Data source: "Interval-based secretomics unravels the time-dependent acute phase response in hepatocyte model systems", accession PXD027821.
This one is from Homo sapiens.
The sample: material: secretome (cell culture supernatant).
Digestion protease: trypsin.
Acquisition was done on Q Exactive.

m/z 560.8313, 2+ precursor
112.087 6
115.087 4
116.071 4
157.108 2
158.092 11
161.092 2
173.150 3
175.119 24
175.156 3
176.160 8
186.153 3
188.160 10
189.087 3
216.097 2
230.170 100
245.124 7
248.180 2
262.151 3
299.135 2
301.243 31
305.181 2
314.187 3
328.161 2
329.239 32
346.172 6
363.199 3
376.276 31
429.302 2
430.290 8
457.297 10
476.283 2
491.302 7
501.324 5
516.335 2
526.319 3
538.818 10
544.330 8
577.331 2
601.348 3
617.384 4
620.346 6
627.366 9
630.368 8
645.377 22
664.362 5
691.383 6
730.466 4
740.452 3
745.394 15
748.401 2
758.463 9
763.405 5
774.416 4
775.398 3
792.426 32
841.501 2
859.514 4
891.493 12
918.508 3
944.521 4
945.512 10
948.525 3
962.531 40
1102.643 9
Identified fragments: 175.12 [y(1)], 262.15 [y(2)], 363.20 [y(3)], 476.28 [y(4)], 577.33 [y(5)], 664.36 [y(6)], 792.43 [y(7)], 329.24 [b(1)], 457.30 [b(2)], 544.33 [b(3)], 645.38 [b(4)], 758.46 [b(5)], 859.51 [b(6)], 157.11 [y(1)-18], 158.09 [y(1)-17], 245.12 [y(2)-17], 346.17 [y(3)-17], 774.42 [y(7)-18], 775.40 [y(7)-17], 526.32 [b(3)-18], 627.37 [b(4)-18], 740.45 [b(5)-18], 841.50 [b(6)-18], 301.24 [a(1)], 429.30 [a(2)], 516.34 [a(3)], 617.38 [a(4)], 730.47 [a(5)], 112.09 [imm R-17], 230.17 [cleaved tag]
Possible identities:
* [+229.1629]-VQSTITSR 99%
PTMs: a TMT 6/10/11-plex tag on the N-terminus
Explained intensity: 59%
Bond coverage: 7 of 7
Taxon: Homo sapiens
Neutral mass: 1119.648 Da